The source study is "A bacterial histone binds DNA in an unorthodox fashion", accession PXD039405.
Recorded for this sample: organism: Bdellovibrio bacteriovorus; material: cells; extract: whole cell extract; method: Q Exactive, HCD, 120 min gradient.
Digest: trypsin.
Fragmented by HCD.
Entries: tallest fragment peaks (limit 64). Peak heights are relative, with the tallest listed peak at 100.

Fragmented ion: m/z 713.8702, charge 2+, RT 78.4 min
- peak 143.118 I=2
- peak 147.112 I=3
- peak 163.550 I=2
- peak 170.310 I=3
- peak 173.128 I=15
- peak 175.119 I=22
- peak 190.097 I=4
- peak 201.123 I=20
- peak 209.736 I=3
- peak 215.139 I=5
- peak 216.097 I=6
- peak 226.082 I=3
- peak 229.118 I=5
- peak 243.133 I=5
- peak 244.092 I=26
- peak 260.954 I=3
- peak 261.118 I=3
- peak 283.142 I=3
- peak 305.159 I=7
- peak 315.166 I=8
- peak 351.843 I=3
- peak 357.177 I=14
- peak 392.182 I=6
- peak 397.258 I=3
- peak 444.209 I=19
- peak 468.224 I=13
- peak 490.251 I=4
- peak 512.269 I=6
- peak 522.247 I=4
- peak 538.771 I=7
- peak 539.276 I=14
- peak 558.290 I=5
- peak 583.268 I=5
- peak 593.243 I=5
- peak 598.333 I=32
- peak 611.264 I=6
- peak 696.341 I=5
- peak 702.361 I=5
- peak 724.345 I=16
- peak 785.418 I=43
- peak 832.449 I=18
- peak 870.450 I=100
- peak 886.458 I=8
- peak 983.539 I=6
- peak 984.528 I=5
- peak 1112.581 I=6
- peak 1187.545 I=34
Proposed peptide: SLNELPASMSHLK
Confidence in the match: 0.99
PTMs: none
Elemental formula: C61H103N17O20S
Precursor mass error: -1.9 ppm
Share of listed intensity explained: 40%
Bonds covered: 7 of 12
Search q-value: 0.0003
From protein: Uncharacterized RNA methyltransferase Bd2056 (Bd2056, Q6MLF5)
Location: 274-286
Taxon: Bdellovibrio bacteriovorus
Measured neutral mass: 1425.726 Da
Residues the ladder does not order: S1-L2, P6-A7, S8-S10, H11-L12
Peak annotations:
- peak 143.118 I=2 "none"
- peak 147.112 I=3 "y1"
- peak 163.550 I=2 "none"
- peak 170.310 I=3 "none"
- peak 173.128 I=15 "a2"
- peak 175.119 I=22 "none"
- peak 190.097 I=4 "none"
- peak 201.123 I=20 "b2"
- peak 209.736 I=3 "none"
- peak 215.139 I=5 "none"
- peak 216.097 I=6 "none"
- peak 226.082 I=3 "none"
- peak 229.118 I=5 "none"
- peak 243.133 I=5 "none"
- peak 244.092 I=26 "none"
- peak 260.954 I=3 "none"
- peak 261.118 I=3 "none"
- peak 283.142 I=3 "none"
- peak 305.159 I=7 "none"
- peak 315.166 I=8 "b3"
- peak 351.843 I=3 "none"
- peak 357.177 I=14 "internal LNE"
- peak 392.182 I=6 "none"
- peak 397.258 I=3 "y3"
- peak 444.209 I=19 "b4"
- peak 468.224 I=13 "none"
- peak 490.251 I=4 "none"
- peak 512.269 I=6 "none"
- peak 522.247 I=4 "none"
- peak 538.771 I=7 "none"
- peak 539.276 I=14 "b5-H2O"
- peak 558.290 I=5 "none"
- peak 583.268 I=5 "none"
- peak 593.243 I=5 "none"
- peak 598.333 I=32 "none"
- peak 611.264 I=6 "internal PASMSH"
- peak 696.341 I=5 "none"
- peak 702.361 I=5 "y6"
- peak 724.345 I=16 "none"
- peak 785.418 I=43 "none"
- peak 832.449 I=18 "none"
- peak 870.450 I=100 "y8"
- peak 886.458 I=8 "none"
- peak 983.539 I=6 "y9"
- peak 984.528 I=5 "none"
- peak 1112.581 I=6 "y10"
- peak 1187.545 I=34 "none"